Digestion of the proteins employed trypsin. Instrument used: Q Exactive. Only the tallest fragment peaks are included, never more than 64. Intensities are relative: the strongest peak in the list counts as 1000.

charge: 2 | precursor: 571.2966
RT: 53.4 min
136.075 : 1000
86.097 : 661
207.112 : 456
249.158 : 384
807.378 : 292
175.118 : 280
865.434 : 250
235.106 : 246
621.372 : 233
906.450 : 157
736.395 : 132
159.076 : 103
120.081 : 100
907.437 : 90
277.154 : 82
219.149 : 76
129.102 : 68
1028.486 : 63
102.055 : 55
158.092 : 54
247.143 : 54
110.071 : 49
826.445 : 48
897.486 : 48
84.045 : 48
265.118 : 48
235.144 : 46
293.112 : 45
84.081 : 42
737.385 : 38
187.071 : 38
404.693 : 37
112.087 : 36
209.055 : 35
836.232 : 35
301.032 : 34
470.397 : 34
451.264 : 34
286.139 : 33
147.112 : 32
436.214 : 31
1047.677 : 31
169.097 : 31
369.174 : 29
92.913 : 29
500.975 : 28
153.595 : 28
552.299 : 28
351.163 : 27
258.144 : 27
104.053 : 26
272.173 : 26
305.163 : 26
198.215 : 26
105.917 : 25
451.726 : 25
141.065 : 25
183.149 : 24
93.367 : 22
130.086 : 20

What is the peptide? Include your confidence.
1. LYEDGLIYR (confidence 99%)

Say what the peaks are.
175.118 -> y1; 451.264 -> y3; 621.372 -> y5; 736.395 -> y6; 865.434 -> y7; 277.154 -> b2; 158.092 -> y1-NH3; 249.158 -> a2; 265.118 -> int(YE-CO); 286.139 -> int(DGL); 293.112 -> int(YE); 84.045 -> imm(E-H2O); 86.097 -> imm(L/I); 102.055 -> imm(E); 112.087 -> imm(R-NH3); 136.075 -> imm(Y)

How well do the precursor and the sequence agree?
Error in ppm: -2.5 (calculated m/z 571.2980).